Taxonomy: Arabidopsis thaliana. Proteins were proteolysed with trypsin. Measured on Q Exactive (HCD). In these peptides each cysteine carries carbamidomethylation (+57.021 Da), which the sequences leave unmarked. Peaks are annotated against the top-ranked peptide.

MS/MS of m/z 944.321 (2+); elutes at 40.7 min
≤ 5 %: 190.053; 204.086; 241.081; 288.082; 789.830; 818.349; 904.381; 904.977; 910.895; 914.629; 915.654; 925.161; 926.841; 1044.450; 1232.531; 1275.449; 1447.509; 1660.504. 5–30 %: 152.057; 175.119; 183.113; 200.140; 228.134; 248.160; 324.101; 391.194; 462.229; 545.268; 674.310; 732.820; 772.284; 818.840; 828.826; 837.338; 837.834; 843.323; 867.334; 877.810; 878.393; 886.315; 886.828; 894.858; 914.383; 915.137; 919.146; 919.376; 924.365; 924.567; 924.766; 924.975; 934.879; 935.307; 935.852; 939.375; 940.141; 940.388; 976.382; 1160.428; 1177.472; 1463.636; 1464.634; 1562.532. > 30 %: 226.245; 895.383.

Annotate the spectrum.
175.119 (y1); 391.194 (y3); 462.229 (y4); 772.284 (y6); 976.382 (y8); 1660.504 (y14); 228.134 (b2); 545.268 (y5-H3PO4); 674.310 (y6-H3PO4); 878.393 (y8-H3PO4); 1160.428 (y10-H3PO4); 1275.449 (y11-H3PO4); 1447.509 (y13-H3PO4); 1562.532 (y14-H3PO4); 200.140 (a2); 935.307 (precursor-H2O++); 288.082 (int(DGD))

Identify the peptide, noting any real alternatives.
QVDGDDS[Phospho]DGFET[Phospho]ASER [confident]